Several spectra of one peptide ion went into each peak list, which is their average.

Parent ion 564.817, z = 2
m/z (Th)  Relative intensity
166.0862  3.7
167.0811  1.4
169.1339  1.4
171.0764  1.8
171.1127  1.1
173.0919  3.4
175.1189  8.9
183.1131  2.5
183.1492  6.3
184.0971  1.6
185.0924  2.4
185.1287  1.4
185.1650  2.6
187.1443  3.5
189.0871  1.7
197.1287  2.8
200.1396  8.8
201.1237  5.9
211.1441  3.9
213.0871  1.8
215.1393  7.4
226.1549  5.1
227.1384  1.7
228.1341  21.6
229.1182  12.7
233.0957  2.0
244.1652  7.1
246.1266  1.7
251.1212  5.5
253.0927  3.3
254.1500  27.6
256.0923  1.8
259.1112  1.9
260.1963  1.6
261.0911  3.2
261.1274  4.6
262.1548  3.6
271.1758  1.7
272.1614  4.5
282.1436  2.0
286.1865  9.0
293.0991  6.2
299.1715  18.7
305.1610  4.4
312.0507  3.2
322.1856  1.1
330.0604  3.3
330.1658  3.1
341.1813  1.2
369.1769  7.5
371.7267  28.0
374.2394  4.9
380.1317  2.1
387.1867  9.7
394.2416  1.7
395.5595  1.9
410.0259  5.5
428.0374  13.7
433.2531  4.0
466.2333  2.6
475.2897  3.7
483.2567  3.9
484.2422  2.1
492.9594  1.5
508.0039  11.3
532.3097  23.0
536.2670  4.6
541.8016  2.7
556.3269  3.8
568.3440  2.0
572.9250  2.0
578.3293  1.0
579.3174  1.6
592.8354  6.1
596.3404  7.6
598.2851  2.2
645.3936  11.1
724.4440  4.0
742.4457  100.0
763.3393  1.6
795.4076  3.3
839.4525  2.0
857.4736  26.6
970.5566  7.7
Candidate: GTLDPLGTNIK
Conf.: secure, 99%
Modifications: none; Monoisotopic mass: 1127.6186 Da; Bonds covered: 8 of 10; From protein: High-affinity zinc uptake system protein ZnuA (znuA, P39172); Position in protein: 276-286; Organism: Escherichia coli; Stretches of unproven order: G1-T2, I10-K11
Ion assignments: 260.1963: y2+, 374.2394: y3+, 475.2897: y4+, 532.3097: y5+, 645.3936: y6+, 742.4457: y7+, 371.7267: y7++, 857.4736: y8+, 970.5566: y9+, 272.1614: b3+, 387.1867: b4+, 484.2422: b5+, 254.1500: b3-H2O+, 369.1769: b4-H2O+, 466.2333: b5-H2O+, 579.3174: b6-H2O+, 244.1652: a3+, 171.1127: int(LG), 183.1492: int(PL-CO), 185.0924: int(DP-CO), 187.1443: int(TL-CO), 197.1287: int(TL-H2O), 200.1396: int(NI-CO), 201.1237: int(LD-CO), 211.1441: int(PL), 213.0871: int(DP), 215.1393: int(TL), 228.1341: int(NI), 229.1182: int(LD), 330.1658: int(TLD), 483.2567: int(PLGTN), 596.3404: int(PLGTNI)

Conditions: The analysed material came from Escherichia coli. Fragmentation method: HCD.